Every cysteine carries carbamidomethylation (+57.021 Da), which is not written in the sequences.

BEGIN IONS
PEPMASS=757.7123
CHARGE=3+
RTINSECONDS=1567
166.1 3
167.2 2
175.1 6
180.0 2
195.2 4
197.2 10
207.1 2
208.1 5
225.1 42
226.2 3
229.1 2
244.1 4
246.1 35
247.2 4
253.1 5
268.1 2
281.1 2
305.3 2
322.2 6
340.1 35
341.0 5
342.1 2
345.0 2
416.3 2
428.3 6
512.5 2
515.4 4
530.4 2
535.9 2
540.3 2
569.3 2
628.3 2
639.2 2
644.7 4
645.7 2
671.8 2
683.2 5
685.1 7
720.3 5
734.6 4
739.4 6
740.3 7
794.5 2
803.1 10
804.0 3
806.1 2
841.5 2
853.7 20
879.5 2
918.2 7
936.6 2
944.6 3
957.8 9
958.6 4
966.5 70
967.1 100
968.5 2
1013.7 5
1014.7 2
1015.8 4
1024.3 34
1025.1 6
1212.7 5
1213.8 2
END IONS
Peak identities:
m/z 175.1: y1
m/z 246.1: y2
m/z 1212.7: y11
m/z 685.1: y12++
m/z 734.6: y13++
m/z 803.1: y14++
m/z 853.7: y15++
m/z 918.2: y16++
m/z 966.5: y17++
m/z 1024.3: y18++
m/z 225.1: b2
m/z 340.1: b3
m/z 1013.7: b18++
m/z 957.8: y17-H2O++
m/z 207.1: b2-H2O
m/z 197.2: a2
m/z 1213.8: y11 iso1
Rank 1: SHDPETHVRPQINVATQDAR
Confidence in the match: 99%
Could also be: none in contention
Theoretical neutral mass: 2270.1152 Da
Error: -0.1 ppm
Explained intensity: 55%
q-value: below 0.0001
Protein match: Galactofuranosyltransferase GlfT2 (glfT2, A0R628)
Position in protein: 545-564
Protein's organism: Mycolicibacterium smegmatis
Order not shown by the fragments: S1-H2, P10-D18

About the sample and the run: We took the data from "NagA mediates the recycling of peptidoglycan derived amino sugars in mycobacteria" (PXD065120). This one is from Mycolicibacterium smegmatis. The protein sample was treated with trypsin for digestion. For these measurements the instrument was Orbitrap Fusion. Expect fragment mass errors of up to 0.5 m/z.